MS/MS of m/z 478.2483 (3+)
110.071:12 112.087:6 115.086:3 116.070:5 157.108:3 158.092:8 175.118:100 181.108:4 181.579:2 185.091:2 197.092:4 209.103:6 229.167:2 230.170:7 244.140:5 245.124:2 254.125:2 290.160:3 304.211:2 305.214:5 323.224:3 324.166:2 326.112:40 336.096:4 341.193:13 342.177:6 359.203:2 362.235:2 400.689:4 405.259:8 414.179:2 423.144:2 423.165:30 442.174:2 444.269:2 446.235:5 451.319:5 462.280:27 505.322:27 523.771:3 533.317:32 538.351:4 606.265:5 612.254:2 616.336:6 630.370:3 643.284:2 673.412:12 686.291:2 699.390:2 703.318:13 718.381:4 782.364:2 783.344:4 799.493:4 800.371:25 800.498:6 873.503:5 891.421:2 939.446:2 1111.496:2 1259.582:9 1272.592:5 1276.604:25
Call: (tmtpro)-GDRPPC(cam)SPSR
Reliability: almost certain
Chemical formula: C52[13C]7H98N18[15N]2O19S
Calculated monoisotopic mass: 1431.7213 Da
Bonds covered: 7 of 9
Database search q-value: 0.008
Neutral mass: 1431.723 Da
Stretches of unproven order: D2-R3, P8-S9
Fragment matches:
- 112.09: imm. R-17
- 157.11: y1-18
- 158.09: y1-17
- 175.12: y1
- 244.14: y2-18
- 245.12: y2-17
- 305.21: intact tag
- 341.19: y3-18
- 342.18: y3-17
- 359.20: y3
- 362.24: b1
- 400.69: y7^2
- 442.17: int PPC(cam)S
- 446.24: y4
- 606.27: y5
- 616.34: b3-17
- 686.29: y6-17
- 703.32: y6
- 782.36: y7-18
- 783.34: y7-17
- 800.37: y7
- 939.45: y8-17

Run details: Sampled organism(s): Mus musculus. The sample: material: chondrocytes; extract: total protein (unenriched); fraction: 03. For digestion, trypsin was used. Data were collected on Orbitrap Fusion Lumos.